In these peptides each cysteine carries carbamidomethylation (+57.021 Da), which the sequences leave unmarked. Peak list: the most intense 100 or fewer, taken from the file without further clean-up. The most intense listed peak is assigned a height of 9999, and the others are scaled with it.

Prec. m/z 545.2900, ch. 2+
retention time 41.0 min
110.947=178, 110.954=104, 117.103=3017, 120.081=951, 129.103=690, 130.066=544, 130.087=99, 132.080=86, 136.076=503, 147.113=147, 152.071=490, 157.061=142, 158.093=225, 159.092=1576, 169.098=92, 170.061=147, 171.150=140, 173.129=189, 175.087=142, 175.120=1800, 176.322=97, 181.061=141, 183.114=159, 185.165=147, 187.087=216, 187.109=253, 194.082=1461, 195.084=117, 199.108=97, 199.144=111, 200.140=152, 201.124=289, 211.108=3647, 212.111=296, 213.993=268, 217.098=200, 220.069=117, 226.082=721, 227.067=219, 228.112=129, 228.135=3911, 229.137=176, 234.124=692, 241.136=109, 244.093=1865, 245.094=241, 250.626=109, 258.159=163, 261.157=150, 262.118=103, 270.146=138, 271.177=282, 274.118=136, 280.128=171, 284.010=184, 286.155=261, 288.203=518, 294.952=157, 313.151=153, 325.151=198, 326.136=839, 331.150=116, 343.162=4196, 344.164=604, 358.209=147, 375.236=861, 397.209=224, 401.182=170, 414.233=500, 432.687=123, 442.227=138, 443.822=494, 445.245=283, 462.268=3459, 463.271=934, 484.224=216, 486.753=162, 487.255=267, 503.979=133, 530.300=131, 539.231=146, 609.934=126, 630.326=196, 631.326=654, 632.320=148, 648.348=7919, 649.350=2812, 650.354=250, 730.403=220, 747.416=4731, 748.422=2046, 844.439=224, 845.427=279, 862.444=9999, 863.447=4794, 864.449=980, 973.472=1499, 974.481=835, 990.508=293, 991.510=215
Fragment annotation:
y1	175.120
y2	288.203
y3	375.236
y4	462.268
y5	648.348
y6	747.416
y7	862.444
y8	990.508
b2	228.135
b3	343.162
b4	442.227
y1-NH3	158.093
y2-NH3	271.177
y3-NH3	358.209
y4-NH3	445.245
y5-NH3	631.326
y7-H2O	844.439
y8-NH3	973.472
y8-H2O(2+)	486.753
b2-NH3	211.108
b3-H2O	325.151
b3-NH3	326.136
a2	200.140
a4	414.233
internal SL-CO	173.129
internal SL-H2O	183.114
internal SL	201.124
internal QD	244.093
internal VW-CO	258.159
internal WS	274.118
internal VW	286.155
internal DVW	401.182
imm(W)	159.092
b2-NH3+i	212.111
b2+i	229.137
internal QD+i	245.094
b3+i	344.164
y4+i	463.271
y5+i	649.350
y5+2i	650.354
y6+i	748.422
y7+i	863.447
y7+2i	864.449
y8-NH3+i	974.481
y8+i	991.510
Putative peptide: VQDVWSSLR
Assignment confidence: 99%
Molecular formula: C48H76N14O15
Theoretical neutral mass: 1088.5615 Da
Precursor error: +3.7 ppm
Intensity explained: 80%
Cleavages seen: 8 of 8
Protein match: Bifunctional phosphoribosylaminoimidazole carboxylase/phosphoribosylaminoimidazole succinocarboxamide synthetase (PAICS, P22234)
Observed mass: 1088.565 Da
Order not shown by the fragments: none

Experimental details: Sampled organism(s): Homo sapiens. The method of fragmentation was HCD.